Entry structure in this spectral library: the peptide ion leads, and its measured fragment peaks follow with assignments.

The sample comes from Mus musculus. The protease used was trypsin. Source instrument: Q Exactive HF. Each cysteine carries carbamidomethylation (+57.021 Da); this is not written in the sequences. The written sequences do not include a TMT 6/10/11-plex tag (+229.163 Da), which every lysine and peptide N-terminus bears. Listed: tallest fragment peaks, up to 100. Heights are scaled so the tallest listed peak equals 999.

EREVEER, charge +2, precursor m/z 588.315
102.0555 112 immonium E
112.0875 162 immonium R-NH3
113.0714 69
115.0870 118
116.0711 105
143.0816 51
154.0613 18
157.1086 58 y1-H2O
158.0927 189 y1-NH3
158.1361 19
159.1330 18
171.0766 126
172.1080 45
173.1497 17
175.1192 756 y1
176.1596 23
214.1189 20
215.0222 23
215.1140 71
226.1189 46
229.1192 20
230.1707 107 tag ion
232.1406 999
242.1141 117
269.1249 122
286.1510 54 y2-H2O
287.1348 68 y2-NH3
304.1617 569 y2
308.6845 55
311.1354 55
312.1305 20
322.6818 24
330.1407 25
331.2177 53 a1
339.1310 45
347.1669 19
357.1408 185
358.2176 24
359.2130 76 b1
380.1557 18
398.1668 27
409.2114 78 y6 2+
414.1627 45
422.7399 51
431.1886 74
436.7373 49 b5 2+
445.7434 20
458.1982 19
473.2923 102
487.2630 50
498.2876 72 b2-NH3
510.2646 151
515.3147 48 b2
528.2418 65
532.2756 93 y4
549.2957 17
549.7927 18
554.2212 19
558.2987 302
567.3033 61
570.2635 64
570.7943 23
571.2472 136
571.2917 42
579.3065 69 precursor-H2O 2+
579.8020 447 precursor-NH3 2+
584.3262 21
599.3356 61
616.3608 23 a3
627.3316 218 b3-NH3
643.3038 60 y5-H2O
644.3562 67 b3
661.3153 65 y5
698.4031 58
715.4296 24 a4
718.3464 17
726.4004 163 b4-NH3
743.4234 26 b4
800.3896 18 y6-NH3
827.4437 57
844.3858 31
844.4738 123 a5
855.4421 150 b5-NH3
862.3959 24
865.4046 20
872.4692 147 b5
890.4763 18
957.4685 27
958.4597 67
960.4664 43
961.4705 69
973.5143 129
984.4666 18
1000.4797 26
1001.4884 99
1003.4811 43
1004.4769 62
1018.5458 30
1019.5214 82
1021.5067 19
Posterior probability: 99%

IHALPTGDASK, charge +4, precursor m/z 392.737
102.0556 29
110.0718 390 immonium H
112.0876 16
113.0716 31
115.0871 15
116.0713 26
120.0811 190
136.0760 36
141.0658 39 internal TG-H2O
141.1022 18
149.0236 38
153.1024 14
155.0818 13
155.1180 15
157.0974 34
157.1258 16
157.1336 18
158.0928 29
159.0768 62 internal TG
171.1131 143 internal PT-CO
173.1497 41
175.1192 75
176.1599 46
181.0971 103 internal PT-H2O
185.0920 17
186.1528 15
187.0717 12 internal DA
188.1593 44
197.1286 16
199.1081 112 internal PT
201.1235 16
209.1038 45 internal HA
217.0975 12
226.6630 134
229.1667 33
230.1704 749 tag ion
232.1570 17 y2 2+
234.1245 18
238.1188 117 internal PTG-H2O
240.6604 411 b2 2+
247.1966 57
248.1804 35
255.1450 14
256.1295 51 internal PTG
262.0938 43
262.1821 38
273.2124 70
274.1042 56 internal TGD
276.1792 260 b3 2+
287.1758 56
290.0883 59
304.1766 14
315.2598 156 a1
318.7232 66
322.2127 35
330.2693 14
331.2545 41
332.7210 121 b4 2+
343.2544 386 b1
345.2258 15
353.1451 12
359.2127 16
359.2487 34 y1-NH3
365.2388 51
371.1563 274 internal PTGD
375.2718 35
376.2760 999 y1
400.2751 16
422.7669 13 b6-H2O 2+
433.2970 83
445.2979 41 y2-H2O
447.3126 38
452.3192 83 a2
453.1508 15
458.2821 17
462.3030 18 b2-H2O
463.3082 531 y2
472.2937 16
472.3274 15
473.2943 58
473.3292 29
474.2660 14
475.3435 17
480.3136 648 b2
487.3080 15
489.3600 44
504.3345 105
516.3328 53 y3-H2O
523.3554 124 a3
534.3469 69 y3
550.3511 18
551.3512 788 b3
601.3865 32
631.3639 12 y4-H2O
636.4399 82 a4
644.3563 14
664.4353 388 b4
688.3811 12 y5-H2O
771.4201 14
789.4286 32 y6-H2O
Posterior probability: 99%